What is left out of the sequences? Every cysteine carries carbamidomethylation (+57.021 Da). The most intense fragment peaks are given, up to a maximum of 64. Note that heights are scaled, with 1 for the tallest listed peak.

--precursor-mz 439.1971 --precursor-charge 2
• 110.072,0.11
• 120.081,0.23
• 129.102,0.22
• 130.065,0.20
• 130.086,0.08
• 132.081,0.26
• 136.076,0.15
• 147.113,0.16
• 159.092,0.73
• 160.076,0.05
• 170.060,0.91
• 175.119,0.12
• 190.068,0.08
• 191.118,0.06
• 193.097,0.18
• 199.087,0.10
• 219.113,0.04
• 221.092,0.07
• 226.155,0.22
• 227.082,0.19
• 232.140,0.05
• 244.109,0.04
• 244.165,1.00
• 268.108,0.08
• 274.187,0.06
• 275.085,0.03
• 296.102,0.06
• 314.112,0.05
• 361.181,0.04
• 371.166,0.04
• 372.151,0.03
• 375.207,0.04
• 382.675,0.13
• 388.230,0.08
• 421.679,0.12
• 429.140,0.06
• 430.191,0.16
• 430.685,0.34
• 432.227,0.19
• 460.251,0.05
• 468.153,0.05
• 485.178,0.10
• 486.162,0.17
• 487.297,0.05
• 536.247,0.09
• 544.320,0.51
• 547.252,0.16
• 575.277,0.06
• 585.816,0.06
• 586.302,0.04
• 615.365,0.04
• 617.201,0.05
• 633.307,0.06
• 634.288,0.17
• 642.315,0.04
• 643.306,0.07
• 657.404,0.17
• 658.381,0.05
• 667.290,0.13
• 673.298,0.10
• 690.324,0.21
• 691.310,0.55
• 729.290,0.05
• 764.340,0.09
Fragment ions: y1 +K at 147.113, y2 +P at 244.165, y3 +M at 375.207, y4 +G at 432.227, y5 +N[Deamidated] at 547.252, y6 +S at 634.288, y7 +G at 691.310, b2 +WG at 244.109, y1-H2O at 129.102, y1-NH3 at 130.086, y2-H2O at 226.155, y7-H2O at 673.298, b4-NH3 at 429.140, b5-H2O at 485.178, b5-NH3 at 486.162, b6-NH3 at 617.201, prec-H2O++ at 430.191, prec-NH3++ at 430.685, imm. W at 159.092
Call: WGSN[Deamidated]GMPK [almost certain]
Mods: deamidation on N4
Mass error: -0.4 ppm
Observed mass: 876.380 Da
Residues the ladder does not order: none

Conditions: Species of origin: Homo sapiens. Enzyme: trypsin. Peptide fragmentation: HCD.